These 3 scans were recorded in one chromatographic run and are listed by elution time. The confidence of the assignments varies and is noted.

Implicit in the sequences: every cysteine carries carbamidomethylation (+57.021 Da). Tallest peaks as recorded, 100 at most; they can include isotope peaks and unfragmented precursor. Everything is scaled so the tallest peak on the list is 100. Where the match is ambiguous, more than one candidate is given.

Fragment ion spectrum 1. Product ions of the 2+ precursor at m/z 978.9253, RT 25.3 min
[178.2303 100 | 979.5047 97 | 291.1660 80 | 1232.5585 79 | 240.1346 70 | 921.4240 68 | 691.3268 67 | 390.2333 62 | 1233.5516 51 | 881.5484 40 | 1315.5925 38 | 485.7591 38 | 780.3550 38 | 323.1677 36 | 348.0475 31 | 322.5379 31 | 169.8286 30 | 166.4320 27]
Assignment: EKGQTT(ph)PDTEVADDVGSK
Confidence: favoured
Next best: EKGQT(ph)TPDTEVADDVGSK - outside chance
Localization is not certain.
Source protein: Dystrophin-related protein 2 (Drp2, Q05AA6) | Organism: Mus musculus
Fragment annotation (best match): 291.1660 y3, 390.2333 y4, 691.3268 y7, 1232.5585 y12, 1315.5925 y13-H3PO4, 240.1346 b2-H2O, 1233.5516 y12 M+1

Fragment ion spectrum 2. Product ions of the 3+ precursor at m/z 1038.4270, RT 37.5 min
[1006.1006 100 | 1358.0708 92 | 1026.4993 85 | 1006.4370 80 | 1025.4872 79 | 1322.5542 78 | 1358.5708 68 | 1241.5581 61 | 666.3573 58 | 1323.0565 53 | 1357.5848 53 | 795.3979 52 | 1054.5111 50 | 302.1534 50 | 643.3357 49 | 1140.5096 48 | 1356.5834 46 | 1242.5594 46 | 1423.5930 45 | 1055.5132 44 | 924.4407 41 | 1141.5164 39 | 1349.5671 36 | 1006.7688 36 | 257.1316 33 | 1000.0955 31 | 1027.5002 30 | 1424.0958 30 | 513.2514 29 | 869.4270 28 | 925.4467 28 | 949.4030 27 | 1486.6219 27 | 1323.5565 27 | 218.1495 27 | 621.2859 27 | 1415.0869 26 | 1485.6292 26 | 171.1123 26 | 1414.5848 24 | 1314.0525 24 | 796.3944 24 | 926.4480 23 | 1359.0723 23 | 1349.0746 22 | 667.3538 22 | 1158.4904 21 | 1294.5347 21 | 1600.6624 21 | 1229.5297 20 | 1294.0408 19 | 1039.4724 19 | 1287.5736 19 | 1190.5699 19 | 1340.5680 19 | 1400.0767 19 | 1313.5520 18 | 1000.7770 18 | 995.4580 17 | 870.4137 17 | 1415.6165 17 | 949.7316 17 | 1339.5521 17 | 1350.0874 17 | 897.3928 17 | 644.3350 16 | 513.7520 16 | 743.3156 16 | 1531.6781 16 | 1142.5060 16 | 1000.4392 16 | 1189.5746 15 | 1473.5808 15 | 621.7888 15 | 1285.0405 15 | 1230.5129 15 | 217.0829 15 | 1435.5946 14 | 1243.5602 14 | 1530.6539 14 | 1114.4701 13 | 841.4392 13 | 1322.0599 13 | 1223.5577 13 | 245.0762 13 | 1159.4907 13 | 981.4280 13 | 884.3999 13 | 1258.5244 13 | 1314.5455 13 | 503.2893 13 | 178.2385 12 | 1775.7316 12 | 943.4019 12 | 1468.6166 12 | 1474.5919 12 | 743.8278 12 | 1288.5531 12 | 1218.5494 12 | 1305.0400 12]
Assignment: GLMAGGRPEGQYS(ph)EDEDTDTEEYREAK
Confidence: secure
Calculated mass: 3112.2605 Da | Source protein: Chaperone Ric-8A (Ric8a, Q3TIR3) | Organism: Mus musculus
Fragment annotation: 218.1495 y2, 503.2893 y4, 666.3573 y5, 795.3979 y6, 924.4407 y7, 1025.4872 y8, 513.2514 y8++, 1140.5096 y9, 1241.5581 y10, 621.2859 y10++, 1356.5834 y11, 1485.6292 y12, 743.3156 y12++, 1600.6624 y13, 171.1123 b2, 302.1534 b3, 643.3357 b7, 869.4270 b9, 1054.5111 b11, 1223.5577 y10-H2O, 1339.5521 y11-NH3, 1468.6166 y12-NH3, 1322.0599 y23-H3PO4++, 1357.5848 y24-H3PO4++, 1415.6165 b14-H3PO4, 1530.6539 b15-H3PO4, 841.4392 a9, 217.0829 int. DT, 245.0762 int. ED, 513.7520 y8++ M+1, 621.7888 y10++ M+1, 644.3350 b7 M+1, 796.3944 y6 M+1, 925.4467 y7 M+1, 926.4480 y7 M+2, 1026.4993 y8 M+1, 1027.5002 y8 M+2, 1055.5132 b11 M+1, 1141.5164 y9 M+1, 1242.5594 y10 M+1, 1243.5602 y10 M+2, 1486.6219 y12 M+1

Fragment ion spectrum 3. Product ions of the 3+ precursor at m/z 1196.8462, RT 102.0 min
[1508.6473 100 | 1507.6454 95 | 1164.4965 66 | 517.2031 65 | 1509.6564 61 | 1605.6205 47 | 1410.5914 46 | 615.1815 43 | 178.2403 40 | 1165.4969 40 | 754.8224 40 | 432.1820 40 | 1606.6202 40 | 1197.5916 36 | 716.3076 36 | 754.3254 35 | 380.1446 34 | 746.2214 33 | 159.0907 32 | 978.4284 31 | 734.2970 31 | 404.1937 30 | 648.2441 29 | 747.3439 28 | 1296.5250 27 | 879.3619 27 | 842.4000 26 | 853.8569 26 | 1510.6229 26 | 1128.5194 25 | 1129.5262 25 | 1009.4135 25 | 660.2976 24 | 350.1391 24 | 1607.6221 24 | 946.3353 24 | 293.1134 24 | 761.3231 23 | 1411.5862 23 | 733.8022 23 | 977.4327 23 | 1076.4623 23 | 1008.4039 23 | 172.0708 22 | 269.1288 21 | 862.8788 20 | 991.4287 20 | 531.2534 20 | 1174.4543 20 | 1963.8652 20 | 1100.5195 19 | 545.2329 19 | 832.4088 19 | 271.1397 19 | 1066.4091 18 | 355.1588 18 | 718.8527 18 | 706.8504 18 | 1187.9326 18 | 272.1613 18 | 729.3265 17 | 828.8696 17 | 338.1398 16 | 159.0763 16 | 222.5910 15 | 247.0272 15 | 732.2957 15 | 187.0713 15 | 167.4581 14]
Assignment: KNDDGWYEGVMNGVTGLFPGNYVESIMHYS(ph)E
Confidence: probable
Calculated mass: 3587.5051 Da | Source protein: Abl interactor 2 (Abi2, P62484) | Organism: Mus musculus
Fragment annotation: 615.1815 y4, 746.2214 y5, 946.3353 y7, 1174.4543 y9, 1605.6205 y13, 879.3619 b7, 1008.4039 b8, 1164.4965 b10, 733.8022 b13++, 380.1446 y3-H3PO4, 517.2031 y4-H3PO4, 648.2441 y5-H3PO4, 761.3231 y6-H3PO4, 1076.4623 y9-H3PO4, 1410.5914 y12-H3PO4, 1507.6454 y13-H3PO4, 754.3254 y13-H3PO4++, 350.1391 b6-NH3++, 853.8569 b16-NH3++, 159.0763 int. TG, 172.0708 int. NG, 187.0713 int. EG, 271.1397 int. NGV, 272.1613 int. TGL, 293.1134 int. YE, 531.2534 int. PGNYV, 660.2976 int. PGNYVE, 159.0907 imm. W, 734.2970 b13++ M+1, 754.8224 y13-H3PO4++ M+1, 1009.4135 b8 M+1, 1165.4969 b10 M+1, 1411.5862 y12-H3PO4 M+1, 1508.6473 y13-H3PO4 M+1, 1509.6564 y13-H3PO4 M+2, 1606.6202 y13 M+1, 1607.6221 y13 M+2

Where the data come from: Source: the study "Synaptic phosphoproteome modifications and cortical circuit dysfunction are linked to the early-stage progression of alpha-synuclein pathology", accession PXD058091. Material from Mus musculus was analysed. Conditions of this sample: strain: C57; material: sensorimotor cortex homogenate; treatment: alpha-synuclein preformed fibrils; time: 3 months post-injection; extract: phosphopeptide enrichment (PolyMAC). Digestion was done with trypsin. Acquired on Orbitrap Fusion Lumos with HCD.